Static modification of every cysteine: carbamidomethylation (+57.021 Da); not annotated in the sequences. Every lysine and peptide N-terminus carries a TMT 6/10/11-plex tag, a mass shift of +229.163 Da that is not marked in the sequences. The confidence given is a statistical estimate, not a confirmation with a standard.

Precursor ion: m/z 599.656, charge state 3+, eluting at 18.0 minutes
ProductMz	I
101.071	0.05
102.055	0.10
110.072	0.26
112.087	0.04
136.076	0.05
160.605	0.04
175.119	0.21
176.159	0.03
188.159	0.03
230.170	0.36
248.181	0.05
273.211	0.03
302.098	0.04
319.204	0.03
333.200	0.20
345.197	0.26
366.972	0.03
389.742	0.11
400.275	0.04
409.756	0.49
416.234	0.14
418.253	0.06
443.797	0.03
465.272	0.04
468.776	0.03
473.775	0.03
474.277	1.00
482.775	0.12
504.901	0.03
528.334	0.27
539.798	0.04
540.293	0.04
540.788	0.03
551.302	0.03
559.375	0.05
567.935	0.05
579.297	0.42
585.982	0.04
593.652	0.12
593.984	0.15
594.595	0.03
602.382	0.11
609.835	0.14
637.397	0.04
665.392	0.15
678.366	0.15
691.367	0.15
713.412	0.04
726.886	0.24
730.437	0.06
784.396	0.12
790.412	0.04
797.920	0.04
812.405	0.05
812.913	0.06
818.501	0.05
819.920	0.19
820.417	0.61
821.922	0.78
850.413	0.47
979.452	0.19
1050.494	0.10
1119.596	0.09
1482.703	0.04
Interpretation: DAYVGDEAQSKR - secure, 99%
Modified residues: only the fixed ones; Backbone bonds with an ion: 8 of 11; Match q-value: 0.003; Source protein: Skeletal muscle actin 1 (ActSK1, A0A0B5J9E4); Location: 52-63; Precursor neutral mass: 1795.946 Da; Order not shown by the fragments: G5-D6, Q9-K11
Peaks accounted for: immonium Q 101.071, immonium E 102.055, immonium R-NH3 112.087, immonium Y 136.076, y1 175.119, intact tag 230.170, internal GDE 302.098, b1 345.197, y5^2+ 409.756, b2 416.234, y6-H2O^2+ 465.272, y6^2+ 474.277, a3 551.302, b3 579.297, p-H2O^3+ 593.652, p-NH3^3+ 593.984, y3-NH3 602.382, y9^2+ 609.835, b4 678.366, y10^2+ 691.367, y11^2+ 726.886, y4-NH3 730.437, y5 818.501, b6 850.413, b7 979.452, b8 1050.494, y8 1119.596

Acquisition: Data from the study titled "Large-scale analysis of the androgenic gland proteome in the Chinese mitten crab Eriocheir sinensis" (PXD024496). The sample originates from Eriocheir sinensis. Proteome profiling of the androgenic gland of the Chinese mitten crab, part of a genome project that combined multiple omics to study sexual development. Androgenic gland samples from three crabs were analysed with no experimental groups. Sample details: material: androgenic gland. Proteolytic enzyme: trypsin. The mass spectrometer used was Q Exactive HF, with HCD as the fragmentation method.